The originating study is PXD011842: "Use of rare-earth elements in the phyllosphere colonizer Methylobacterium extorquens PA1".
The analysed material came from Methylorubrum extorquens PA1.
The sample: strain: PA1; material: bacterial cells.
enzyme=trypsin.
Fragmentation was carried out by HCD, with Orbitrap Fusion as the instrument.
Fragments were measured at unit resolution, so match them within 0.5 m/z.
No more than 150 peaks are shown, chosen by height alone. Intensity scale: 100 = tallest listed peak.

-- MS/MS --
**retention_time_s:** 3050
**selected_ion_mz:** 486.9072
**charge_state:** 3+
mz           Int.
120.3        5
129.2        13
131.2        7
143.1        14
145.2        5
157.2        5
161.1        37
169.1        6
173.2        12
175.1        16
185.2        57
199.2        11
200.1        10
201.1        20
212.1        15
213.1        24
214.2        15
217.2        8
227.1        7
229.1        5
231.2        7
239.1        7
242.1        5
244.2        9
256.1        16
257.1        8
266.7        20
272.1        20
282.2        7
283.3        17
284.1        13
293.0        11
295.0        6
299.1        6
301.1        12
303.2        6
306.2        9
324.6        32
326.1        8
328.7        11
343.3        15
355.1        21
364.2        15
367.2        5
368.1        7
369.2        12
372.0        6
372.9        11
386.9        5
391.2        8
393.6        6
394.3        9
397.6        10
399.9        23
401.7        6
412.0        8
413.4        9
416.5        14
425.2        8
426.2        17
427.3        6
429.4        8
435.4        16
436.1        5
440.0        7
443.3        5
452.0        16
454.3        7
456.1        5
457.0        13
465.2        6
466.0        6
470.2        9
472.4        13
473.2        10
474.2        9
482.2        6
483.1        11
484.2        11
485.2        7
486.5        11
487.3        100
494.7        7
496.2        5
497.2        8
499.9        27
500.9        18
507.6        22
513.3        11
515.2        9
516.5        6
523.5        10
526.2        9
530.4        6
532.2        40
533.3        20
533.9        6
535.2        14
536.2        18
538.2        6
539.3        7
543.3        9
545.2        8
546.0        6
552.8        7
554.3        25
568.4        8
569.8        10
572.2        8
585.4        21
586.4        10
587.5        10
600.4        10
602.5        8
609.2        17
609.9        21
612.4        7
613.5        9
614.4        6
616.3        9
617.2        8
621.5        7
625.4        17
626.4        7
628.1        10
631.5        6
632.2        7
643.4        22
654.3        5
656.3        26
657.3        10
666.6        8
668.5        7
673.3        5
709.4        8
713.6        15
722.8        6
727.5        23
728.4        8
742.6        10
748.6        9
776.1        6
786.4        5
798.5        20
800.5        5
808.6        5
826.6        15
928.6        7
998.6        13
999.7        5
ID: LVEDQAAAAEAAGTAA
Reliability: very strong, 99%
Could also be: none found
Theoretical neutral mass: 1457.6998 Da; Mass error: -0.0 ppm; Matched intensity: 19%; Bonds covered: 8 of 15; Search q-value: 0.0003; From protein: Small ribosomal subunit protein uS17 (rpsQ, A9W4R0); Position in protein: 73-88; Observed mass: 1457.700 Da
Peaks accounted for: {"185.2": "a2", "161.1": "y2", "499.9": "b10++", "656.3": "b6", "213.1": "b2", "727.5": "b7", "399.9": "b8++", "585.4": "b5", "798.5": "b8", "426.2": "b9-H2O++", "435.4": "b9++", "998.6": "b10", "586.4": "b5 M+1", "657.3": "b6 M+1", "728.4": "b7 M+1", "999.7": "b10 M+1"}